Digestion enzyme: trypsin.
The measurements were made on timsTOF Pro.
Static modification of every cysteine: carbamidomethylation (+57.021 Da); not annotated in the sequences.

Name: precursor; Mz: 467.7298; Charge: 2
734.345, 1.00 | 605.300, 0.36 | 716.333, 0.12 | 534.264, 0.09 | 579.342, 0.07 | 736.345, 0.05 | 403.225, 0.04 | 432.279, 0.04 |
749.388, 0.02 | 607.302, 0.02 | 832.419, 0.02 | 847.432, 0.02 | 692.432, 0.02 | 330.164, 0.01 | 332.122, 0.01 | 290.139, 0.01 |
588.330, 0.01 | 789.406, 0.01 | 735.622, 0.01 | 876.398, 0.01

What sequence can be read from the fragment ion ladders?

Precursor: m/z 467.7298; charge: 2+; neutral mass: 933.445 Da.

Here is the y series, read from the C-terminus and starting from water plus a proton (19.018):
y2 290.139: +271.121 = a gap (could be D + R, in either order)
y3 403.225: +113.086 = L/I
y4 534.264: +131.039 = M
y5 605.300: +71.036 = A
y6 734.345: +129.045 = E
y7 847.432: +113.087 = L/I
What remains between the final y ion and the whole peptide (MH+)? 87.02 = S

Combined: SLEAML<gap 271.121>. These steps give only the mass of each gap. Any L could be I.

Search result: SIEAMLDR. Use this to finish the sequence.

271.121 Da is DR, whose residues add up to 271.128.
Total: 933.459 Da calculated, 933.445 Da from the precursor.

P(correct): 99%
Identified fragments:
  290.14 y2 +DR
  403.23 y3 +L
  534.26 y4 +M
  605.30 y5 +A
  734.35 y6 +E
  847.43 y7 +I
  330.16 b3 +SIE
  716.33 y6-H2O
  332.12 internal EAM